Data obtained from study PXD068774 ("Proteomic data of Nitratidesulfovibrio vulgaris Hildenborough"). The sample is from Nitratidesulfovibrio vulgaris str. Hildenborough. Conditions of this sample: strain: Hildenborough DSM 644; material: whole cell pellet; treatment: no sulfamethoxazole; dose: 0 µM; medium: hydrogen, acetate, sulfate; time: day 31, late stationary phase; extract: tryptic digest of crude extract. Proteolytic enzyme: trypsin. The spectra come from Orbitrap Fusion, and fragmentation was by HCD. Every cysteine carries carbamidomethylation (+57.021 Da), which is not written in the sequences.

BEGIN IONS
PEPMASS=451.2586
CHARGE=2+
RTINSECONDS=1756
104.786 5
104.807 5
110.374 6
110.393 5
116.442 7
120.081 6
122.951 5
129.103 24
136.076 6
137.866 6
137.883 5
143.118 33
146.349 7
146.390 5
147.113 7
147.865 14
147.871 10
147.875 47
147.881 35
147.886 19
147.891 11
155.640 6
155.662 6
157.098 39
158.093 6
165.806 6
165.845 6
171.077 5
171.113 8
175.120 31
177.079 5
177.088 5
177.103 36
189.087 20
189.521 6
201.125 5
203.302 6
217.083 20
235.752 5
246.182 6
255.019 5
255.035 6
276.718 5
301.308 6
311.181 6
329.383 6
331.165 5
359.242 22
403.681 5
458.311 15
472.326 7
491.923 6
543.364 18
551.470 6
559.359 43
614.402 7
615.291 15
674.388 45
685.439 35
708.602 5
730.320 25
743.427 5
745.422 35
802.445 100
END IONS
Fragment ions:
mz,ion
129.103,a2
157.098,b2
158.093,y1-NH3
175.120,y1
359.242,y3
458.311,y4
559.359,y5
674.388,y6
745.422,y7
802.445,y8
Putative peptide: VGADTVLAR
Assignment confidence: high, 99%
Mods: none
Molecular formula: C38H68N12O13
Calculated mass: 900.5029 Da
Error: -0.3 ppm
Explained intensity: 39%
Cleavages seen: 7 of 8
Species: Nitratidesulfovibrio vulgaris
Residues whose order the peaks leave open: L7-A8